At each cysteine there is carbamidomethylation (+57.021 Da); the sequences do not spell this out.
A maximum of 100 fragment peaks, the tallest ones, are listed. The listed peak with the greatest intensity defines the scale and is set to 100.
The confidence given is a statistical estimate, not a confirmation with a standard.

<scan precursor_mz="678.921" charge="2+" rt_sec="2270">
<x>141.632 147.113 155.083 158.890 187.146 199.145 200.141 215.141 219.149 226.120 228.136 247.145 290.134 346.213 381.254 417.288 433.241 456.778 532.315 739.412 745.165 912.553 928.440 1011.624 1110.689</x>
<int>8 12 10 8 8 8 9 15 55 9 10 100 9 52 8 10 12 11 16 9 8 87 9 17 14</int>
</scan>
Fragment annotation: 147.11 (y1); 155.08 (int PG); 199.15 (int VV); 200.14 (int VQ-CO); 219.15 (a2); 228.14 (int VQ); 247.15 (b2); 346.21 (b3); 433.24 (y4); 456.78 (y9 2+); 532.32 (y5); 912.55 (y9); 1011.62 (y10); 1110.69 (y11)
Best match: FVVVPGIIVQASK
Certainty: secure
Modified residues: none
Elemental formula: C65H109N15O16
Matched intensity: 81%
Backbone bonds with an ion: 6 of 12
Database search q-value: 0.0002
Stretches of unproven order: F1-V2, P5-I8, Q10-S12

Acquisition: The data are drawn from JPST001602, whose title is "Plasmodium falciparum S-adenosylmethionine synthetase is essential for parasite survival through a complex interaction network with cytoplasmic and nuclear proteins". The sample: organism: Plasmodium falciparum; strain: NF54; extract: streptavidin pull-down of biotinylated proteins; method: nanoLC-MS/MS Orbitrap Exploris 480 DDA positive mode. Digestion was done with trypsin. The experiment used HCD for fragmentation.